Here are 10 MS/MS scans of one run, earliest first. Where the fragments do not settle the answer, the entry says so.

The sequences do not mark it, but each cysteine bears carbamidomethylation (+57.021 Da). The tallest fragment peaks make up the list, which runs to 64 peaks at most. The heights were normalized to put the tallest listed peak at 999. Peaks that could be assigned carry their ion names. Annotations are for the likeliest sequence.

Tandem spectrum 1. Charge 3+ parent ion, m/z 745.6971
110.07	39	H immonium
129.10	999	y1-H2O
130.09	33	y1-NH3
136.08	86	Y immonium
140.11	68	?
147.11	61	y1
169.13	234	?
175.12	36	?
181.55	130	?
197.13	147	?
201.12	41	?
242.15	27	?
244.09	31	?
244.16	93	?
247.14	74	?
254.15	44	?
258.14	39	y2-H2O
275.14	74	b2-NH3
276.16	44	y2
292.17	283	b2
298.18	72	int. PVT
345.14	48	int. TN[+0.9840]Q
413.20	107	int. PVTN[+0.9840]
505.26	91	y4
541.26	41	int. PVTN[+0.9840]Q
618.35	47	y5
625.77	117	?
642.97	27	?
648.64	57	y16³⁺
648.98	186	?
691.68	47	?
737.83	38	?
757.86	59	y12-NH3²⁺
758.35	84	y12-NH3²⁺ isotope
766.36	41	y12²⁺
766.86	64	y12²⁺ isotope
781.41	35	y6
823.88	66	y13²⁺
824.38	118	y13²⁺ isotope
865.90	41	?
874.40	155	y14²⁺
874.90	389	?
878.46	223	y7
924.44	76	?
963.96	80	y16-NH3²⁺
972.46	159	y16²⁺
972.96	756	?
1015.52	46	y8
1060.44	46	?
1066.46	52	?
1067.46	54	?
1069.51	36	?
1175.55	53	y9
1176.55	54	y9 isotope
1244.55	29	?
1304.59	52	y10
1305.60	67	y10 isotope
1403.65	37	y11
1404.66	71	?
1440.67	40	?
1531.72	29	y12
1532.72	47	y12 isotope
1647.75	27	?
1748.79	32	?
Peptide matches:
#1 YKPVTN[+0.9840]QVECHPYLTQEK - 98%
Molecular formula: C99H151N25O32S

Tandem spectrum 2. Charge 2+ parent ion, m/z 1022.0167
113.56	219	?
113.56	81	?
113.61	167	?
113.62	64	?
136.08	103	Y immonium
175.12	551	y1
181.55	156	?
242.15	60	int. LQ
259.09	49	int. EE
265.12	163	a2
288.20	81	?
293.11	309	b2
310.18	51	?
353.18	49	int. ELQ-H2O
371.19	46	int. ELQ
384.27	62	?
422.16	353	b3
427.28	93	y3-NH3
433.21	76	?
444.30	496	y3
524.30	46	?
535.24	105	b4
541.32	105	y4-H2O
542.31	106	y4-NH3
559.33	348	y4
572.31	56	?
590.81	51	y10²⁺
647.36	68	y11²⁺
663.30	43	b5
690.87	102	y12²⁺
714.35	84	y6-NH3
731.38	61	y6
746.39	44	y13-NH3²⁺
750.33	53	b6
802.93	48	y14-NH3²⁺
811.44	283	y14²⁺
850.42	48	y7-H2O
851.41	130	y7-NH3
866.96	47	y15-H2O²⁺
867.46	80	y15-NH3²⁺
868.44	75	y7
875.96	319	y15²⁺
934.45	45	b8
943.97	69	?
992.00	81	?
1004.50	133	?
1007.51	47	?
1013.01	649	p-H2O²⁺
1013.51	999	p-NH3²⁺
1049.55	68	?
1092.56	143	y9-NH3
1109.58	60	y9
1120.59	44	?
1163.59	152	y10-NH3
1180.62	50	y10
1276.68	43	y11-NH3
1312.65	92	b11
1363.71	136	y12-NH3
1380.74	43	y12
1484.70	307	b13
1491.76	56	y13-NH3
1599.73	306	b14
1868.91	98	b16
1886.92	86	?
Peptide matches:
#1 YEELQSLAGK[+56.0262]HGDDLRR - 90%
Molecular formula: C87H139N27O30

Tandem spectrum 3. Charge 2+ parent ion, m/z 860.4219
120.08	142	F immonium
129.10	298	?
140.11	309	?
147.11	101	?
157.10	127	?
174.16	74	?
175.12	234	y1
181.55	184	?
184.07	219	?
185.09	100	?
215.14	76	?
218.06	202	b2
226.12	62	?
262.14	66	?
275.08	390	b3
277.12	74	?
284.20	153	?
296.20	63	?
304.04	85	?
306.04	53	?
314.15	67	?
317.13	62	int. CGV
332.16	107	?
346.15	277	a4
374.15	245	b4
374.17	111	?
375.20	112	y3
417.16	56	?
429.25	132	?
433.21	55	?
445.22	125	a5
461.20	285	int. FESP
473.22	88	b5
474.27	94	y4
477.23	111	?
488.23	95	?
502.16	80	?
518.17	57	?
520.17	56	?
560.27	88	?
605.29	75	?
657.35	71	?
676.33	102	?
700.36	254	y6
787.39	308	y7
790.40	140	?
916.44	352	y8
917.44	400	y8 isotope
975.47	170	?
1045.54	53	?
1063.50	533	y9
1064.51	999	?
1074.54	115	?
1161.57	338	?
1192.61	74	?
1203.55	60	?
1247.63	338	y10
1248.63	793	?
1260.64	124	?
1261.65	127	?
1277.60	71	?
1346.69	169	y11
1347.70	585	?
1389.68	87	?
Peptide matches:
#1 GCGVVK[+56.0262]FESPEVAER - 90%
Molecular formula: C74H118N20O25S

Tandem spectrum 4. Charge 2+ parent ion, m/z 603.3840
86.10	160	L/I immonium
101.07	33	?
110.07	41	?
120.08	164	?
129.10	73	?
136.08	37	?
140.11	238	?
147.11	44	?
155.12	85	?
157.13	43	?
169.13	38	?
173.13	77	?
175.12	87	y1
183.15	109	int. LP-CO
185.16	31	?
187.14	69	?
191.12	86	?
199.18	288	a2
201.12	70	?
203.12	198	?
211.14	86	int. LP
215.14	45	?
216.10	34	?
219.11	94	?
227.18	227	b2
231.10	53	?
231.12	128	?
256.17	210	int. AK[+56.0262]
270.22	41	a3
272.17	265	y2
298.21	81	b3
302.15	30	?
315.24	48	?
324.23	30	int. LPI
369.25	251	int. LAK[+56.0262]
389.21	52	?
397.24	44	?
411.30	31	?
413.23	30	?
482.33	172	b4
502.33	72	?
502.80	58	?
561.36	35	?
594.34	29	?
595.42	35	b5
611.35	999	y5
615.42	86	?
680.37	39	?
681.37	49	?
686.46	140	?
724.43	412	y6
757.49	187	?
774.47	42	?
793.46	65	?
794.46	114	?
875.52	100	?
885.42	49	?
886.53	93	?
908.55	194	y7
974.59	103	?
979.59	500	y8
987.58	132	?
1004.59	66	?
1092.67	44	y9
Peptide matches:
#1 ILAK[+56.0262]LPIEPR - 90%
Molecular formula: C57H100N14O14

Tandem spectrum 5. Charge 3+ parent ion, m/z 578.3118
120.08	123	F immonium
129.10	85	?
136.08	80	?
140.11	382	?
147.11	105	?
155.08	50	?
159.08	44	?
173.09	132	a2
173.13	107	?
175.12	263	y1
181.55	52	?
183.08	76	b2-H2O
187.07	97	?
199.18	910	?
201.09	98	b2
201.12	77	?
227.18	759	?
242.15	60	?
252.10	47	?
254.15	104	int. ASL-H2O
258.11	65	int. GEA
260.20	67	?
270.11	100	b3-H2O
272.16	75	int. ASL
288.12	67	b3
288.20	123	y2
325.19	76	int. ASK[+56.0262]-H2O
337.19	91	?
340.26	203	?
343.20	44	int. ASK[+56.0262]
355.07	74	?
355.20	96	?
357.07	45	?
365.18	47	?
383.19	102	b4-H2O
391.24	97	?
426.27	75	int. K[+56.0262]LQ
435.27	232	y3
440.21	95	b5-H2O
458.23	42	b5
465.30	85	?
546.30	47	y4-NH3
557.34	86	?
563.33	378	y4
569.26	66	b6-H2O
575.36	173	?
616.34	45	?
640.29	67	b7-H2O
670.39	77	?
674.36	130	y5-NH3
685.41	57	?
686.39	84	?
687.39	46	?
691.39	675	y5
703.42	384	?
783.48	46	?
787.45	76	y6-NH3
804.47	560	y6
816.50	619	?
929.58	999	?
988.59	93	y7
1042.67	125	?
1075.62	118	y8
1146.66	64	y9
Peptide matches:
#1 EASLGEASK[+56.0262]LQQFLR - 90%
Molecular formula: C76H125N21O25

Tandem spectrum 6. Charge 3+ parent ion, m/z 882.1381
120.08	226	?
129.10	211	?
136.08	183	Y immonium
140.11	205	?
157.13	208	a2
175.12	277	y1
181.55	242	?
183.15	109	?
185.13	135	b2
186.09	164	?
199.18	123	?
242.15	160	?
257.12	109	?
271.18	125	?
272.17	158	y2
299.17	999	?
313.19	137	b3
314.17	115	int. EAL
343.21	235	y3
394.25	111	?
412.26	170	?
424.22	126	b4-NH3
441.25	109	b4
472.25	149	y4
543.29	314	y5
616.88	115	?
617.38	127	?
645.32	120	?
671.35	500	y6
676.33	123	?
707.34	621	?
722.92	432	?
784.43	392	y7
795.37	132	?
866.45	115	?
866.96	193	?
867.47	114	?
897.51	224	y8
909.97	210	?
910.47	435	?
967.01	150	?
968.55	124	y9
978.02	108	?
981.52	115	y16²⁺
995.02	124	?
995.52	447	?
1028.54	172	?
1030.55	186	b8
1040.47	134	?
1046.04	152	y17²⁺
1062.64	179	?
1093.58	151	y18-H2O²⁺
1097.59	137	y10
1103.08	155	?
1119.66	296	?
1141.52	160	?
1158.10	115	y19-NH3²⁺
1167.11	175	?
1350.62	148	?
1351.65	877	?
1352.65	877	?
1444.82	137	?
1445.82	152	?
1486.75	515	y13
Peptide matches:
#1 ALQQLEK[+56.0262]YKPYEEALLQAEAPR - 75%
#2 ALQQLEKYK[+56.0262]PYEEALLQAEAPR - 15%

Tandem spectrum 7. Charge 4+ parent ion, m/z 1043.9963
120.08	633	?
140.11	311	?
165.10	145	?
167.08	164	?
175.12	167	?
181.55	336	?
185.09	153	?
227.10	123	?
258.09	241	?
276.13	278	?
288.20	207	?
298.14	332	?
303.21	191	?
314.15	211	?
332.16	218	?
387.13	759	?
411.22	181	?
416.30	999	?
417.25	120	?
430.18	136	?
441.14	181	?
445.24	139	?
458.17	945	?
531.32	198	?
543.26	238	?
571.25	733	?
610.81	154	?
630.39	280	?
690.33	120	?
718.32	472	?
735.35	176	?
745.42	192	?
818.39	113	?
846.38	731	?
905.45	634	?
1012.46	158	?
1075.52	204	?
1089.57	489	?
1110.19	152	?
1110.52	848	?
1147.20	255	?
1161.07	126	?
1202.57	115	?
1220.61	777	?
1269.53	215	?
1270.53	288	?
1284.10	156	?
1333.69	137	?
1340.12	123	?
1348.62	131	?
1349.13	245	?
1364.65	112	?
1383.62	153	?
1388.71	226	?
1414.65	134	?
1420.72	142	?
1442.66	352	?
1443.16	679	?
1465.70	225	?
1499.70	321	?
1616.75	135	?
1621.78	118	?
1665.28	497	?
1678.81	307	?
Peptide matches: none found

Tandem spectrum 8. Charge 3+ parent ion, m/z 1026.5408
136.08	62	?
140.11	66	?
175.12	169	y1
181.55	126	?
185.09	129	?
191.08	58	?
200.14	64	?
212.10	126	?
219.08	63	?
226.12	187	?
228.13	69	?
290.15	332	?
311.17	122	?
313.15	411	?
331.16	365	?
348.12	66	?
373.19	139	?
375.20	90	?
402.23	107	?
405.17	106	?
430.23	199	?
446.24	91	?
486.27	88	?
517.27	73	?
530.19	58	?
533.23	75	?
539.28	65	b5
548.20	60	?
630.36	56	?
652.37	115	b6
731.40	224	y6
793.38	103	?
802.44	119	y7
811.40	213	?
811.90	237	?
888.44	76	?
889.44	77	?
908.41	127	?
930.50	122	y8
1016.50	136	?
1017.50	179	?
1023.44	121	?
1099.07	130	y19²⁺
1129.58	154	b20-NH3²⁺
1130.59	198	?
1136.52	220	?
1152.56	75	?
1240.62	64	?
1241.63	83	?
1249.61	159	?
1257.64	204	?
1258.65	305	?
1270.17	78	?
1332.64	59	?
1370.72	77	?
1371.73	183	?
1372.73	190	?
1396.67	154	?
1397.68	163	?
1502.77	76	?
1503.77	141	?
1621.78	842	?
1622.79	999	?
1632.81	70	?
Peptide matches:
#1 IDPNVLLDPADEKLLEEEIQAPTSSK[+56.0262]R via the M+1 peak - 40%

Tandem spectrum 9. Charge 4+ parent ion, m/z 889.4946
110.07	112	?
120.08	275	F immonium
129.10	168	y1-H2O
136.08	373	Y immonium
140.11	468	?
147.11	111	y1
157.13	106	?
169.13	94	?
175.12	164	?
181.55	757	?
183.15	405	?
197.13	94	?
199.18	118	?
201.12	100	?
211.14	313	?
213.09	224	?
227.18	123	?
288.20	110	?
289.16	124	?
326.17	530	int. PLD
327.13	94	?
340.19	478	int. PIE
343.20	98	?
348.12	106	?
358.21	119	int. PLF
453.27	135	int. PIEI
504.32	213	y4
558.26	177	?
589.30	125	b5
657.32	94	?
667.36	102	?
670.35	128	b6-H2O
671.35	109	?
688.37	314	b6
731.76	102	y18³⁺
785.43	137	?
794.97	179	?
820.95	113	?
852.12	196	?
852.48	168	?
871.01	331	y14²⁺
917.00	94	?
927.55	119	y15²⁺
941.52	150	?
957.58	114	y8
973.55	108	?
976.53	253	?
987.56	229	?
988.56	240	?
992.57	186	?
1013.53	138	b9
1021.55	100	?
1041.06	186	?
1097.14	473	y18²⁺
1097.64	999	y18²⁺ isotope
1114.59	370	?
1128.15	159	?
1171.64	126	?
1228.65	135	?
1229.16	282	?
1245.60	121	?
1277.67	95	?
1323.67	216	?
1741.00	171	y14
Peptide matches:
#1 QLAEFVPLDYSVPIEIPTIK[+56.0262]CKPDKLPLFK - 15%
#2 QLAEFVPLDYSVPIEIPTIKCK[+56.0262]PDKLPLFK - 15%

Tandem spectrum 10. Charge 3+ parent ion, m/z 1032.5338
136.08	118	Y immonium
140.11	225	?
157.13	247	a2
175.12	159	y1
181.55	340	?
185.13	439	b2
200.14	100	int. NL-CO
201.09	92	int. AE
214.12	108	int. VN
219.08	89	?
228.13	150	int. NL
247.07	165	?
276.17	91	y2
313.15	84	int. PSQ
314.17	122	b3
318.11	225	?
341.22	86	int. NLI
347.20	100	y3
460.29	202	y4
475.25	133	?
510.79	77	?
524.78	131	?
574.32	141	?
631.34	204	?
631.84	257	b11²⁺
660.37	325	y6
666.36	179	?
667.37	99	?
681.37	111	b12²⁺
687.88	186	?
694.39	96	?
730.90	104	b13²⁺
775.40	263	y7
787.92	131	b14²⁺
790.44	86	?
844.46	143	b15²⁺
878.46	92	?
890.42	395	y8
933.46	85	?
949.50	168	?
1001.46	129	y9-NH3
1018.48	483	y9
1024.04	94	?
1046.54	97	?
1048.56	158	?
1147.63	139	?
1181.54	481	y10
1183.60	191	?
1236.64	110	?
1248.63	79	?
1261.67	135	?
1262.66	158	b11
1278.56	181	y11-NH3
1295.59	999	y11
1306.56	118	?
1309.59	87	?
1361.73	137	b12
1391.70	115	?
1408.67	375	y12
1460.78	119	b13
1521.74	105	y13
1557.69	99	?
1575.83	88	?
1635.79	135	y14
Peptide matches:
#1 LAEPSQMLK[+56.0262]HAVVNLINYQDDAELATR - 85%
Molecular formula: C135H219N37O44S

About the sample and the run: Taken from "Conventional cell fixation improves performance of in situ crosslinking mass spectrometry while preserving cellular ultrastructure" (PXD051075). The study's record names Escherichia coli and Homo sapiens. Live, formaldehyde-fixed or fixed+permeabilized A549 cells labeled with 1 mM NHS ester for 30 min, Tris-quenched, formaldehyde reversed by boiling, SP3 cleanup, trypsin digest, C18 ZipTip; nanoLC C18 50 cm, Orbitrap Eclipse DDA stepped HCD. Experimental condition: strain: A549; material: cells; treatment: 4% formaldehyde fixation; dose: 1 mM labeling reagent; time: 30 min labeling; medium: Ham's F-12K with 10% FBS. The peptides result from digestion with trypsin. Instrument: Orbitrap Eclipse (fragmentation by HCD).